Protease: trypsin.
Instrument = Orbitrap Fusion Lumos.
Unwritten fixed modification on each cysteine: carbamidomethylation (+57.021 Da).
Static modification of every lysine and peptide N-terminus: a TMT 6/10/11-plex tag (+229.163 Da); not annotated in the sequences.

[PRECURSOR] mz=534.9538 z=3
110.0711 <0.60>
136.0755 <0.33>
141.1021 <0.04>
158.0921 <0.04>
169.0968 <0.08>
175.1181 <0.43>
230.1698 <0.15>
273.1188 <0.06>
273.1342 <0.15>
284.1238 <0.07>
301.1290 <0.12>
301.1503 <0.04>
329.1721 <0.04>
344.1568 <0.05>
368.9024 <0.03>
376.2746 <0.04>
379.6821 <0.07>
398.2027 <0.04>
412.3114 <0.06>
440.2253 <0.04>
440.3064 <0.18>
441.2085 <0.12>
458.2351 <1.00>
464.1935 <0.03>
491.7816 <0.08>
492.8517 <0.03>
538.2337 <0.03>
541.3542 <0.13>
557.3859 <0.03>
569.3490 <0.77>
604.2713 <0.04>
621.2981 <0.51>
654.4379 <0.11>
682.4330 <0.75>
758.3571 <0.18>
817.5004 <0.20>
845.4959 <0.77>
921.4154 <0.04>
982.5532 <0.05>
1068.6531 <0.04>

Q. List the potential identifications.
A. {"PLELYHYPADR": "high"}

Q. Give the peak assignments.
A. [(458.2351, "y4"), (569.3490, "b3"), (845.4959, "b5"), (682.4330, "b4"), (110.0711, "Imm-H"), (621.2981, "y5"), (175.1181, "y1"), (136.0755, "Imm-Y"), (817.5004, "a5"), (440.3064, "b2"), (758.3571, "y6"), (230.1698, "cleaved tag"), (273.1342, "internal-YH-CO"), (541.3542, "a3"), (441.2085, "y4-NH3"), (301.1290, "internal-YH"), (654.4379, "a4"), (491.7816, "b6++"), (169.0968, "internal-PA"), (284.1238, "internal-PAD"), (379.6821, "y6++"), (273.1188, "y2-NH3"), (412.3114, "a2"), (344.1568, "y3-NH3"), (982.5532, "b6"), (141.1021, "internal-PA-CO"), (440.2253, "y4-H2O"), (604.2713, "y5-NH3"), (921.4154, "y7"), (158.0921, "y1-NH3"), (464.1935, "internal-YHY")]